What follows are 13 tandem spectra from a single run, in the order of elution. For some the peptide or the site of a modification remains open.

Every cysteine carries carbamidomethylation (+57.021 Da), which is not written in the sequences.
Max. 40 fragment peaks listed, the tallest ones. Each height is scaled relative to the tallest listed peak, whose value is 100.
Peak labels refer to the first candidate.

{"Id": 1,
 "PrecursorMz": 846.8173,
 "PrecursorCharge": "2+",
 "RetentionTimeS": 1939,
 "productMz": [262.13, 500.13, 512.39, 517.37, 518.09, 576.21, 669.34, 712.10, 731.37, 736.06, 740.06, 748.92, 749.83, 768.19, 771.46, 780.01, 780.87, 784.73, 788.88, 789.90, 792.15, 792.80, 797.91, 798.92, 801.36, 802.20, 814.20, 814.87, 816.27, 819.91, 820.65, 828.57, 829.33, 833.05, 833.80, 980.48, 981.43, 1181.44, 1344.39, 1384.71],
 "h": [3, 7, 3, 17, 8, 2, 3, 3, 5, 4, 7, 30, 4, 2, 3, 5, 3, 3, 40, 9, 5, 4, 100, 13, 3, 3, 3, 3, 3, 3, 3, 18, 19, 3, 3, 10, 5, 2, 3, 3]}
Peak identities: parent-H3PO4 2+ at 797.91; y5 at 517.37; y5-NH3 at 500.13; b12 at 1344.39; b5 at 512.39; y2 at 262.13; y7-NH3 at 768.19; y10 at 1181.44
Best hit: HDTSAS[Phospho]TQST[Phospho]PASSR, probability 25%; alternatively HDTSASTQS[Phospho]T[Phospho]PASSR, probability 15%; alternatively HDTSAS[Phospho]TQS[Phospho]TPASSR, probability 15%; alternatively HDTSAST[Phospho]QST[Phospho]PASSR, probability 10%

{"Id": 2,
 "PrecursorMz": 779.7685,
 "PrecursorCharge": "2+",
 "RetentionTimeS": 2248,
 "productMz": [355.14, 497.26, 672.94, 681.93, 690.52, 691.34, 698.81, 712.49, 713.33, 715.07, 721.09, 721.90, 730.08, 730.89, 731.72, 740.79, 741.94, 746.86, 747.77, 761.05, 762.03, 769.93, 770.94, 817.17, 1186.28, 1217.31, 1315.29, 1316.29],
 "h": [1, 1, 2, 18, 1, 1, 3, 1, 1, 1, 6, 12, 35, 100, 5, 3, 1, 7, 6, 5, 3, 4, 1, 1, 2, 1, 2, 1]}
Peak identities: parent-H3PO4 2+ at 730.89; b10 at 1315.29; b9 at 1186.28; b10 13C at 1316.29; b6 at 817.17; b10-H3PO4 at 1217.31
Best hit: M[Oxidation]HDS[Phospho]HLSS[Phospho]DEPK, probability 45%; alternatively M[Oxidation]HDS[Phospho]HLS[Phospho]SDEPK, probability 40%
Species: Mus musculus

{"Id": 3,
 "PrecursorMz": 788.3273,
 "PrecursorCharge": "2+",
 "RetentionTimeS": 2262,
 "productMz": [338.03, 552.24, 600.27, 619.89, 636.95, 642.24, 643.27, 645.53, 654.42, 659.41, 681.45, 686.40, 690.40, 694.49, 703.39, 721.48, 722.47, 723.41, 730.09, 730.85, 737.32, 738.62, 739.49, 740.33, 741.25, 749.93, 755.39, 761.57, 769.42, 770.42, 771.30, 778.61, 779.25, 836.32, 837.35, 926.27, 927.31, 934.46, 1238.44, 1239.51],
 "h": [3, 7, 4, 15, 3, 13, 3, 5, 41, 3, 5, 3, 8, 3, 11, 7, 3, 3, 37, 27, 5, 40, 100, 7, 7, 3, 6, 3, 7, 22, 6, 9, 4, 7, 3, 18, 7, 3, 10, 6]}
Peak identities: parent-H3PO4 2+ at 739.49; y13-H3PO4 2+ at 654.42; y9 at 926.27; y12 2+ at 619.89; y6 at 642.24; y13 2+ at 703.39; y12 at 1238.44; b6-H3PO4 at 552.24; y7 at 741.25; y9 13C at 927.31; b9-H3PO4 at 836.32; y12 13C at 1239.51; b8-H3PO4 at 737.32; parent-H2O 2+ at 779.25; b3 at 338.03; b9-H3PO4 13C at 837.35; b9 at 934.46
Best hit: VAS[Phospho]PSQGQVGSSS[Phospho]PK, probability 70%; alternatively VAS[Phospho]PSQGQVGSS[Phospho]SPK, probability 15%; alternatively VAS[Phospho]PSQGQVGS[Phospho]SSPK, probability 10%
Species: Mus musculus

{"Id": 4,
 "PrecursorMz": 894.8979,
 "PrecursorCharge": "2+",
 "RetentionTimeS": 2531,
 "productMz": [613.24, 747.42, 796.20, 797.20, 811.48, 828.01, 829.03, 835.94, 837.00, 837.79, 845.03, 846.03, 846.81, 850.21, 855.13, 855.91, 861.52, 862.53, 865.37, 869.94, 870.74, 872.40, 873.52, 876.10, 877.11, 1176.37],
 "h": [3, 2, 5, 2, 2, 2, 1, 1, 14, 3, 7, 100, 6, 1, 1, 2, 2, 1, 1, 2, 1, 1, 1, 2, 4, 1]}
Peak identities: parent-H3PO4 2+ at 846.03; y5 at 613.24; y12 2+ at 747.42
Best hit: S[Phospho]KEEQELHDIHSTR, probability 90%
Molecular formula: C70H114N23O30P
Species: Mus musculus
Order taken from the database: S1-K2, E3-D9, I10-R14

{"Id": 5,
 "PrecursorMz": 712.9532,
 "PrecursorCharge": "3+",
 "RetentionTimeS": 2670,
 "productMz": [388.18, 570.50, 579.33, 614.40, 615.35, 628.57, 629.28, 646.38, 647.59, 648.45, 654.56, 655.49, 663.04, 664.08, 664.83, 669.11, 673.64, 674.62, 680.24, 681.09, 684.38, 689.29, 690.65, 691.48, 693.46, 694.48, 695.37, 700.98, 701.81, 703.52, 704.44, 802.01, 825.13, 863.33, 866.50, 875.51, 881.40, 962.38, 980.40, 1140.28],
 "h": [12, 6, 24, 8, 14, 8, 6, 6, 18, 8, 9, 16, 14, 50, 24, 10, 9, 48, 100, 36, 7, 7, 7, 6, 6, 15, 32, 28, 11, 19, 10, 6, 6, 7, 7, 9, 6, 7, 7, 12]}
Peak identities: parent-H3PO4 3+ at 680.24; y10 2+ at 579.33; b11-H3PO4 2+ at 663.04; b9 or y10-NH3 at 1140.28; y4 at 388.18; b14 2+ at 875.51; b10 2+ or y11 2+ at 628.57; b8 at 980.40; b14-H2O 2+ at 866.50; b7-H2O at 863.33; b8-H2O at 962.38; b13-H2O 2+ at 802.01; b7 at 881.40
Best hit: EDSRTEYVCDS[Phospho]PTEGPSK, probability 85%
Molecular formula: C83H130N23O39PS
Species: Mus musculus
Order taken from the database: E1-Y7, C9-E14, G15-K18

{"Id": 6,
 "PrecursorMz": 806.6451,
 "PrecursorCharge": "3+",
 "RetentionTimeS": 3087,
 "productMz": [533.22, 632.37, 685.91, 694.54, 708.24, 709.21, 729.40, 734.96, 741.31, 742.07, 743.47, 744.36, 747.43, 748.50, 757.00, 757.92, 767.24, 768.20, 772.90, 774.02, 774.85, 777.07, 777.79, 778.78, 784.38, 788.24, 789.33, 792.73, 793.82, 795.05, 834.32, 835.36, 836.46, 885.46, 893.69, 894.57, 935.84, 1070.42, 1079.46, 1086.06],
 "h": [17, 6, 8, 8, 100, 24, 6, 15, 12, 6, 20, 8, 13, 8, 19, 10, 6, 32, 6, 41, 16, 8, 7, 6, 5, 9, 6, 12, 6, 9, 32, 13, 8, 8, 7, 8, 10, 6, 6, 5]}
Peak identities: parent-H3PO4 3+ at 774.02; y8 at 834.32; b7-H3PO4 at 768.20; b13 2+ at 743.47; y5 at 533.22; y7 at 747.43; y8 13C at 835.36; b14 2+ at 792.73; b6 at 795.05; y15 2+ or b6-H2O at 777.07; b17-H3PO4 2+ at 894.57; b12 2+ at 685.91; b13-H3PO4 2+ at 694.54; y7 13C at 748.50; b16 2+ at 893.69; y6 at 632.37; y7-H2O at 729.40
Best hit: S[Phospho]CDNAS[Phospho]AKSSDSDVSDVSAISR, probability 20%; alternatively SCDNAS[Phospho]AKSSDS[Phospho]DVSDVSAISR, probability 15%; alternatively SCDNAS[Phospho]AKSS[Phospho]DSDVSDVSAISR, probability 15%; alternatively SCDNAS[Phospho]AKS[Phospho]SDSDVSDVSAISR, probability 15%

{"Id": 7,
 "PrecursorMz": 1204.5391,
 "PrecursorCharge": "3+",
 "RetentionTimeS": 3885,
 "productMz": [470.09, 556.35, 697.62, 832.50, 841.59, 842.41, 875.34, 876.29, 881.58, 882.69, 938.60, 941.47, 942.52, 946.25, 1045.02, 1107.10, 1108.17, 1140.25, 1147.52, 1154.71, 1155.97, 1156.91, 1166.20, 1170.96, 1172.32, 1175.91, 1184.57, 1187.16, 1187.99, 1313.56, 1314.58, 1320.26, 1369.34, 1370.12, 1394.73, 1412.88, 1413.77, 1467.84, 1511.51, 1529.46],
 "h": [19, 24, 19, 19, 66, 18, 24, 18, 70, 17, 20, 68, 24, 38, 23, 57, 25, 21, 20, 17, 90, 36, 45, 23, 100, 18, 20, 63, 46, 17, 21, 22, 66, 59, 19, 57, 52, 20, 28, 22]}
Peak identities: parent-H3PO4 3+ at 1172.32; y20 2+ at 881.58; y10 at 941.47; y31 2+ at 1369.34; y32 2+ or b32 2+ at 1412.88; y21 2+ at 946.25; y6 at 556.35; y10 13C at 942.52; b9 at 875.34; y31-H3PO4 2+ at 1320.26; y26 2+ or b12-H2O at 1140.25; b14-H2O at 1314.58; y12-H2O at 1147.52; y33-H2O 2+ at 1467.84; y16 2+ at 697.62; y20-H3PO4 2+ at 832.50; b5-H2O at 470.09
Best hit: [Acetyl]-AESSAATQSPSVSSSSSGAEPSALGGGGGS[Phospho]PGACPALGAK, probability 45%; alternatively [Acetyl]-AESSAATQS[Phospho]PSVSSSSSGAEPSALGGGGGSPGACPALGAK, probability 5%; alternatively [Acetyl]-AESSAATQSPS[Phospho]VSSSSSGAEPSALGGGGGSPGACPALGAK, probability 5%; alternatively [Acetyl]-AESSAATQSPSVSSSS[Phospho]SGAEPSALGGGGGSPGACPALGAK, probability 5%

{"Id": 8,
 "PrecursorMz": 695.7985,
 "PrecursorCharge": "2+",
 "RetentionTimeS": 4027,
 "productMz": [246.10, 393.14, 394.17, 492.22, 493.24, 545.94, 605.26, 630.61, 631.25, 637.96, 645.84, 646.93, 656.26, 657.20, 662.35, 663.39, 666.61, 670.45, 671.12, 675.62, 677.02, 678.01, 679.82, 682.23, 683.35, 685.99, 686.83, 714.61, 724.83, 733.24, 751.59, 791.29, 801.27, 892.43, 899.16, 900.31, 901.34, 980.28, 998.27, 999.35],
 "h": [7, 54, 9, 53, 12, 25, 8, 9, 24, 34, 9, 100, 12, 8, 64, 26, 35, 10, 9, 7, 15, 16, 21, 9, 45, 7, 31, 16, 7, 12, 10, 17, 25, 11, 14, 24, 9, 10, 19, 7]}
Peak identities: parent-H3PO4 2+ at 646.93; y6 at 662.35; y3 at 393.14; y4 at 492.22; parent-H2O 2+ at 686.83; y6 13C at 663.39; y10-H3PO4 2+ at 545.94; b8-H3PO4 at 801.27; b6-H3PO4 at 631.25; b9-H3PO4 at 900.31; b9 at 998.27; y7 at 791.29; b8 at 899.16; y4 13C at 493.24; y8 at 892.43; b9-H2O at 980.28; y3 13C at 394.17; b9-H3PO4 13C at 901.34; y5 at 605.26; b9 13C at 999.35; y2 at 246.10
Best hit: SDS[Phospho]ETEGLVFAR, probability 70%; alternatively S[Phospho]DSETEGLVFAR, probability 25%
Species: Mus musculus

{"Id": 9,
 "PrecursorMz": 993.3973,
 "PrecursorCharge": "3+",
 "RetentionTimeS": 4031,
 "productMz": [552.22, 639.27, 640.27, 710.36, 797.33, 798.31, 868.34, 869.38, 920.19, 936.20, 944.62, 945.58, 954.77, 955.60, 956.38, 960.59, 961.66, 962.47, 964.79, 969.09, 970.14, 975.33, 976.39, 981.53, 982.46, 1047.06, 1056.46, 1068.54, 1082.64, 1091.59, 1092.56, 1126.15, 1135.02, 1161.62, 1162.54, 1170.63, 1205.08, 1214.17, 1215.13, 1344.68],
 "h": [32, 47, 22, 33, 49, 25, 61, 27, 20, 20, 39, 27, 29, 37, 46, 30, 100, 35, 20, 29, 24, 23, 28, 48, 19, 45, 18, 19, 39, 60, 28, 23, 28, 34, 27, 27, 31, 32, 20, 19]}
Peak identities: y10 at 868.34; b20 2+ at 1091.59; y9 at 797.33; y11 at 981.53; y7 at 639.27; b19-H2O 2+ at 1047.06; b22-H2O 2+ at 1161.62; y8 at 710.36; b23 2+ at 1214.17; y6 at 552.22; b23-H2O 2+ at 1205.08; parent-H3PO4 3+ at 960.59; y20 2+ at 969.09; b21 2+ at 1135.02; y10 13C at 869.38; b22 2+ at 1170.63; y9 13C at 798.31; y7 13C at 640.27; b16 2+ or y27-H2O 3+ at 920.19; y12 at 1068.54; b26 2+ at 1344.68; y11 13C at 982.46
Best hit: DSQDTS[Phospho]AEQSDHDDEVASLASASGGFGSK, probability 30%; alternatively DSQDTSAEQS[Phospho]DHDDEVASLASASGGFGSK, probability 25%; alternatively DS[Phospho]QDTSAEQSDHDDEVASLASASGGFGSK, probability 20%; alternatively DSQDT[Phospho]SAEQSDHDDEVASLASASGGFGSK, probability 15%
Species: Mus musculus

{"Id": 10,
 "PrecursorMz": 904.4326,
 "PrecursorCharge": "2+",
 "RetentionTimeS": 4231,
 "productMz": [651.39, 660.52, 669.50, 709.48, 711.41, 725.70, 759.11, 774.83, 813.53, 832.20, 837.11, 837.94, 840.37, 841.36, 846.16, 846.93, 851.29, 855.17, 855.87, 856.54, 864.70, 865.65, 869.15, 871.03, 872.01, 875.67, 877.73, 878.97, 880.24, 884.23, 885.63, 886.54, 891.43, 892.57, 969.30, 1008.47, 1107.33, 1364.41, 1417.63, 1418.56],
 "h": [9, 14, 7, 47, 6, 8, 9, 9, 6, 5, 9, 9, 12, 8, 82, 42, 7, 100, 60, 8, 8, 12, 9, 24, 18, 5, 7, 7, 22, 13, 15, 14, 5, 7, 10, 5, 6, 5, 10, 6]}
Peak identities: parent-H3PO4 2+ at 855.17; y12 2+ at 709.48; y12 at 1417.63; b14 2+ at 774.83; y13 2+ at 759.11; y12 13C at 1418.56; y9 at 1107.33; y8 at 1008.47
Best hit: SGFVPNVVHS[Phospho]SEEVIK, probability 60%; alternatively SGFVPNVVHSS[Phospho]EEVIK, probability 40%
Species: Mus musculus

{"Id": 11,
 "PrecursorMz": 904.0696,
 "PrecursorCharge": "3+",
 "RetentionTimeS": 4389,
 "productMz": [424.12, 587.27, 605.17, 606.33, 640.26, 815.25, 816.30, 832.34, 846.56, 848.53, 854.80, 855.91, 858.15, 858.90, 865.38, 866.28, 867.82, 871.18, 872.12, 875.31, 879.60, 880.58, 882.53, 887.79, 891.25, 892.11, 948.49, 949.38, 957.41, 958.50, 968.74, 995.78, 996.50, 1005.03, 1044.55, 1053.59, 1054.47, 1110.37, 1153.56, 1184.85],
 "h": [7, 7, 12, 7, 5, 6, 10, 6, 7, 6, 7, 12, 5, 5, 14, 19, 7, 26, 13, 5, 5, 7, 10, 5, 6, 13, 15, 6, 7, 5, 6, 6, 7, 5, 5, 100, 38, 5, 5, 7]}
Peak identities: y21 2+ at 1053.59; y8-H2O at 866.28; y19 2+ at 948.49; b18 2+ or b19-H3PO4 2+ at 865.38; b6 at 605.17; y18-H3PO4 2+ at 855.91; b18-H3PO4 2+ at 816.30; b6-H2O at 587.27; y23 2+ at 1153.56; y6 at 640.26
Best hit: GAIYSIPISEDGGGGSST[Phospho]PEDPAEAPR, probability 30%; alternatively GAIYSIPISEDGGGGSS[Phospho]TPEDPAEAPR, probability 25%; alternatively GAIYSIPISEDGGGGS[Phospho]STPEDPAEAPR, probability 20%; alternatively GAIYSIPIS[Phospho]EDGGGGSSTPEDPAEAPR, probability 10%
Species: Mus musculus

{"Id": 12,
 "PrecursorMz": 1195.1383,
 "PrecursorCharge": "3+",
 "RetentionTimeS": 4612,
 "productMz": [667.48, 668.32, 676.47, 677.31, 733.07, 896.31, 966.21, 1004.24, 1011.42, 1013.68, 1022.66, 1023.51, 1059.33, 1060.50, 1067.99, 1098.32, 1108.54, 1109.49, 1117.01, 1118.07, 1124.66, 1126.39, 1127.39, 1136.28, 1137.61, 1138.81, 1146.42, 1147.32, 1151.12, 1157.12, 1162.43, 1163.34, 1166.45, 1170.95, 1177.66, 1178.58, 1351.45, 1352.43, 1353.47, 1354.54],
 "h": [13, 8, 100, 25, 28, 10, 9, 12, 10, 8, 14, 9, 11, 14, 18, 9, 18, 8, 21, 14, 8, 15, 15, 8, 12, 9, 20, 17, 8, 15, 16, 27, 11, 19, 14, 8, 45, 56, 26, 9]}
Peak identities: y14 2+ at 676.47; b24-H3PO4 2+ at 1352.43; y14 at 1351.45; y15 2+ at 733.07; b18 2+ at 1117.01; y31 3+ at 1146.42; y22 2+ at 1170.95; b18-H3PO4 2+ at 1067.99; y12 at 1126.39; b17 2+ at 1060.50; b16 2+ at 1004.24; y11 at 1011.42; y10 at 896.31
Best hit: FYYSEEDHGDGCS[Phospho]YTDLLPQDDGGGGGYSSVR, probability 45%; alternatively FYYS[Phospho]EEDHGDGCSYTDLLPQDDGGGGGYSSVR, probability 20%; alternatively FYYSEEDHGDGCSYT[Phospho]DLLPQDDGGGGGYSSVR, probability 15%; alternatively FYYSEEDHGDGCSY[Phospho]TDLLPQDDGGGGGYSSVR, probability 5%
Species: Mus musculus

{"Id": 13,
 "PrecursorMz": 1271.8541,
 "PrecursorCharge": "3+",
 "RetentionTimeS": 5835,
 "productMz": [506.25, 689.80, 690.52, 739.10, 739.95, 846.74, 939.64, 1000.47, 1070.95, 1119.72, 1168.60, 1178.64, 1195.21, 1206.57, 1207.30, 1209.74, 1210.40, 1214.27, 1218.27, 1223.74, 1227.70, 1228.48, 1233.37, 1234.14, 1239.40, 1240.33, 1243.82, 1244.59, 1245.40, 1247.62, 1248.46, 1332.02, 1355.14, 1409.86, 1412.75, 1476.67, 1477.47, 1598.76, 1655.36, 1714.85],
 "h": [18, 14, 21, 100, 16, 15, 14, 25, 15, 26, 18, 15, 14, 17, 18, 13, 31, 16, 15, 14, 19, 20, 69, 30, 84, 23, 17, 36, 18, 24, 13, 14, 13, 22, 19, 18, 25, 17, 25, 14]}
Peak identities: y13 2+ at 739.10; parent-H3PO4 3+ at 1239.40; b11-H2O at 1244.59; y19 2+ at 1119.72; y9 at 1000.47; y12 2+ at 690.52; y23-H3PO4 2+ at 1227.70; b11-H2O 13C at 1245.40; y4 at 506.25; y13 at 1476.67; b22 2+ at 1218.27; y13-H3PO4 2+ at 689.80
Best hit: AEEEECENDGVGGSLLCS[Phospho]YGTPPDS[Phospho]PGNLLSFPR, probability 30%; alternatively AEEEECENDGVGGS[Phospho]LLCSYGTPPDS[Phospho]PGNLLSFPR, probability 30%; alternatively AEEEECENDGVGGSLLCSYGT[Phospho]PPDS[Phospho]PGNLLSFPR, probability 15%; alternatively AEEEECENDGVGGSLLCSY[Phospho]GTPPDS[Phospho]PGNLLSFPR, probability 10%
Species: Mus musculus

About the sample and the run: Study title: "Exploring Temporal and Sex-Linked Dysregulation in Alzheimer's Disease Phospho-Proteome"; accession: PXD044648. Sample species: Mus musculus. Recorded for this sample: material: hippocampus; time: 9 months of age; extract: TiO2-enriched phosphopeptides. Digest: trypsin. Mass spectrometer LTQ Orbitrap Elite, fragmentation CID. The fragment scans are low resolution (about ±0.5 m/z).